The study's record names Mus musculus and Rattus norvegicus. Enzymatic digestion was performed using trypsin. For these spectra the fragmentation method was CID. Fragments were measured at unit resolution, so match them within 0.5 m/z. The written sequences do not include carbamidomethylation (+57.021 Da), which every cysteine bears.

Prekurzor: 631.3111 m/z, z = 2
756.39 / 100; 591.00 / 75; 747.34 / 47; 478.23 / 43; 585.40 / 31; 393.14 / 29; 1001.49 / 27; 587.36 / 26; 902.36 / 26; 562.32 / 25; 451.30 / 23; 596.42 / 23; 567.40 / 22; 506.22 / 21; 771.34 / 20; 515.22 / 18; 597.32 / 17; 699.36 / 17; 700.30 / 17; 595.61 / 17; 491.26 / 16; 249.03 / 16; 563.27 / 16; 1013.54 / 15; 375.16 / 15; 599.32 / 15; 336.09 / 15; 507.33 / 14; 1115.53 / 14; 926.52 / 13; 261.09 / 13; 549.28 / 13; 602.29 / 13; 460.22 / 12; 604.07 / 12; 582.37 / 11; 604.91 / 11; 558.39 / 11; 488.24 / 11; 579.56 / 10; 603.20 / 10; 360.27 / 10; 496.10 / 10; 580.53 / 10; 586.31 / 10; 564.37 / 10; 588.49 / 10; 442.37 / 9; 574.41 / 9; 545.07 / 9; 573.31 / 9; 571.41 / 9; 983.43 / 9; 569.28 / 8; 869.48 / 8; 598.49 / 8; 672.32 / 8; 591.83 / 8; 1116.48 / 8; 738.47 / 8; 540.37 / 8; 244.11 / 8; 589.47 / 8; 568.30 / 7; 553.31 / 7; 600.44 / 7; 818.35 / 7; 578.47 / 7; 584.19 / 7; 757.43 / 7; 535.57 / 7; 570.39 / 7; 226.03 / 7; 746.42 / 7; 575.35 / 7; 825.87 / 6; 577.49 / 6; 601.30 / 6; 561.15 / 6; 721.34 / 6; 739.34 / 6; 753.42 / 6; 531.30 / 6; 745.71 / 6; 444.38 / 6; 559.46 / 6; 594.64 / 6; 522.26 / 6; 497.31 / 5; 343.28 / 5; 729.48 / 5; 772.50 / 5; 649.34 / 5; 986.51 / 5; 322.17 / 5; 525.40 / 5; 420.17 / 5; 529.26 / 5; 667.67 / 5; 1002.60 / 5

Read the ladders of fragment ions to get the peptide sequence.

The precursor at m/z 631.3111, charge 2+, has a neutral mass of 1260.608 Da.

y ions read from the C-terminal end; the starting point is water plus a proton (19.018):
y2 261.09: +242.07 = perhaps E + L/I, or K/Q + N (order unknown)
y3 360.27: +99.18 = V
y4 491.26: +130.99 = M
y5 562.32: +71.06 = A
y6 699.36: +137.04 = H
y7 756.39: +57.03 = G
y8 869.48: +113.09 = L/I
y9 926.52: +57.04 = G
y10 1013.54: +87.02 = S
Going from the last y ion to the whole peptide (MH+): 248.07 = perhaps F + T, or M(+15.99) + T (order unknown)

b ions read from the N-terminal end; the starting point is a proton (1.007):
b2 249.03: +248.02 = perhaps F + T, or M(+15.99) + T (order unknown)
b3 336.09: +87.06 = S
b4 393.14: +57.05 = G
b5 506.22: +113.08 = L/I
b? 771.34: +265.12 = perhaps H + K/Q (order unknown)
b? 902.36: +131.02 = M
b? 1001.49: +99.13 = V
b? 1115.53: +114.04 = N
From the last b ion up to MH+ less water: 128.07 = K/Q

From these steps alone: [248.02]SGLGHAMVN(K/Q). Each L may be isoleucine.

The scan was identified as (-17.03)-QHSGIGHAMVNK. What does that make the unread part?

248.02 Da is (-17.03)-QH, whose residues add up to 248.091.
The peptide's calculated mass is 1260.603 Da.

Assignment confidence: very strong
Fragment matches:
m/z 244.11: y2-17
m/z 249.03: b2
m/z 261.09: y2
m/z 336.09: b3
m/z 343.28: y3-17
m/z 360.27: y3
m/z 375.16: b4-18
m/z 393.14: b4
m/z 478.23: a5
m/z 488.24: b5-18
m/z 491.26: y4
m/z 506.22: b5
m/z 562.32: y5
m/z 672.32: a7
m/z 699.36: y6
m/z 753.42: b8-18
m/z 756.39: y7
m/z 757.43: y7 13C
m/z 771.34: b8
m/z 772.50: b8 13C
m/z 869.48: y8
m/z 902.36: b9
m/z 926.52: y9
m/z 983.43: b10-18
m/z 1001.49: b10
m/z 1002.60: b10 13C
m/z 1013.54: y10
m/z 1115.53: b11
m/z 1116.48: b11 13C